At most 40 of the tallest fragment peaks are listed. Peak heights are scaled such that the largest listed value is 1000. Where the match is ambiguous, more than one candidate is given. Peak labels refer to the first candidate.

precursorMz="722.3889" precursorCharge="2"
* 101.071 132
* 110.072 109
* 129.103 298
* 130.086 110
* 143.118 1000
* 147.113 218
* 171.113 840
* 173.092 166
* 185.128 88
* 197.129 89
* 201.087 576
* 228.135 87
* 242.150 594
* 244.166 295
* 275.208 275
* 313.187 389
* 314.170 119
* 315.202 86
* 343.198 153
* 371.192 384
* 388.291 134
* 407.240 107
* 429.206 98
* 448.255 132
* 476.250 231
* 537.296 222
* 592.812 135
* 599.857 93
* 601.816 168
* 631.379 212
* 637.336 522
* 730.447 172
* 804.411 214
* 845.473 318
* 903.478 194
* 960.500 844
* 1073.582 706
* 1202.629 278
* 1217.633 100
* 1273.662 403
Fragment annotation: 147.113 is y1 +K, 275.208 is y2 +K, 388.291 is y3 +I, 631.379 is y5 +NE, 730.447 is y6 +V, 845.473 is y7 +D, 960.500 is y8 +D, 1073.582 is y9 +L, 537.296 is y9^2+, 1202.629 is y10 +E, 601.816 is y10^2+, 1273.662 is y11 +A, 637.336 is y11^2+, 171.113 is b2 +GI, 242.150 is b3 +A, 371.192 is b4 +E, 129.103 is y1-H2O, 130.086 is y1-NH3, 592.812 is y10-H2O^2+, 143.118 is a2, 343.198 is a4, 173.092 is int AE-CO, 185.128 is int IA, 201.087 is int AE, 314.170 is int IAE
Possible identities:
#1 GIAELDDVNEIKK: 0.99
Calculated mass: 1442.7617 Da | Precursor mass error: +1.1 ppm | Intensity explained: 79% | Cleavages seen: 10 of 12 | Organism: Psylliodes chrysocephalus | Observed mass: 1442.763 Da | Order not shown by the fragments: G1-I2, N9-E10
Looks chimeric with: INSNLVTDSVSPAK, charge 2, m/z 722.89; its peaks: 228.135 is b2, 315.202 is y3, 429.206 is b4, 804.411 is y8, 903.478 is y9, 1217.633 is y12

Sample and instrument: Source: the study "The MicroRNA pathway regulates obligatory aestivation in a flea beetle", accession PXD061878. The material is from Psylliodes chrysocephalus. Sample conditions: material: whole body, adult females (pool of 4). The protease used was trypsin. Fragmentation was carried out by HCD, with Q Exactive as the instrument.